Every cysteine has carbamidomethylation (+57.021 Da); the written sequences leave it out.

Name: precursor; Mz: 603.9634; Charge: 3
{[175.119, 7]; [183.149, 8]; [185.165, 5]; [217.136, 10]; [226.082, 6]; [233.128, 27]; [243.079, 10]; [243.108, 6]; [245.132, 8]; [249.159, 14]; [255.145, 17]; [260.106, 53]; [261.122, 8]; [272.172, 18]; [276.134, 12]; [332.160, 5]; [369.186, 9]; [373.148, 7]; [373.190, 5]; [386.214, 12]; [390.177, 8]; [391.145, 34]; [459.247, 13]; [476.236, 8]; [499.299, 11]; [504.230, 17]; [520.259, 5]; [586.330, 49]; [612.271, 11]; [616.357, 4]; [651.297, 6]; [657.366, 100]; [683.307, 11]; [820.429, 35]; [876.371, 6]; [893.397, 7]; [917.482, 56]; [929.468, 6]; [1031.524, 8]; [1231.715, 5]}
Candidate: MQMIFQNPYASLNPR (secure)
Backbone bonds with an ion: 13 of 14 | From protein: Oligopeptide/dipeptide ABC transporter, ATP-binding protein (SPO3778, Q5LLY7) | Protein positions: 109-123 | Taxon: Ruegeria pomeroyi | Neutral mass: 1808.868 Da
Labelled peaks:
y1	175.12
internal MI-CO	217.14
internal PY-CO	233.13
b2-NH3	243.08
internal QN	243.11
internal MI	245.13
y2-NH3	255.15
b2	260.11
internal PY	261.12
y2	272.17
internal FQ	276.13
internal PYA	332.16
y3-NH3	369.19
internal QMI	373.19
y3	386.21
internal FQN	390.18
b3	391.15
y8^2	459.25
a4	476.24
y4	499.30
b4	504.23
internal QMIF	520.26
y5	586.33
b5	651.30
y6	657.37
y7	820.43
b7-NH3	876.37
b7	893.40
y8	917.48
y9	1031.52

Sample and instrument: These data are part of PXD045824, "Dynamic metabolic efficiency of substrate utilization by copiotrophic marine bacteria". The study covers Alteromonas macleodii and Ruegeria pomeroyi DSS-3. Conditions of this sample: strain: DSS-3; material: cells; medium: acetate. The proteins had been digested by trypsin. Spectrometer: Orbitrap Fusion.